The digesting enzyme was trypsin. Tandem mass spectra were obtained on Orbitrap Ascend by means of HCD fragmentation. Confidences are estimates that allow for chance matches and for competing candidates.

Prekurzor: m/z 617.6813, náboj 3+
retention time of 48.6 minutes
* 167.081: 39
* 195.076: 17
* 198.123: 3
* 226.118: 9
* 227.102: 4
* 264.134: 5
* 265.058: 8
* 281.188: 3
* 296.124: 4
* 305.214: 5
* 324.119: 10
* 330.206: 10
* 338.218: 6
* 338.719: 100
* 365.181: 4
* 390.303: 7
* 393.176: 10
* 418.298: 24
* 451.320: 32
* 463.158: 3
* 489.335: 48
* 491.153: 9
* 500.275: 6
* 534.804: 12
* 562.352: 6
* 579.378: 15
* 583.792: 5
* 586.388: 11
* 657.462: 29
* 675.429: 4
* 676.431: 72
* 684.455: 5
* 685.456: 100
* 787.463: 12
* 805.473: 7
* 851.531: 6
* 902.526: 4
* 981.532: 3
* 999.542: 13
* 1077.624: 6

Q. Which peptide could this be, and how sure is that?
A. (tmtpro)-LAPVPS(ph)PEPQK(tmtpro) (prob. 99%)

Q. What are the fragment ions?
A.
* 685.456 = b4
* 338.719 = y3^2
* 676.431 = y3
* 489.335 = b2
* 451.320 = y1
* 657.462 = a4
* 418.298 = b1
* 579.378 = y2
* 787.463 = y4-H2O
* 534.804 = y7-H3PO4^2
* 586.388 = b3
* 330.206 = y3-NH3^2
* 491.153 = internal PS(ph)PE
* 226.118 = internal PQ
* 265.058 = internal PS(ph)
* 805.473 = y4
* 390.303 = a1
* 562.352 = y2-NH3
* 851.531 = b6-H3PO4
* 1077.624 = b8-H3PO4
* 305.214 = intact tag
* 583.792 = y7^2
* 227.102 = internal PE
* 902.526 = y5
* 198.123 = internal PQ-CO

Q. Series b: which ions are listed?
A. b1, b2, b3 and b4.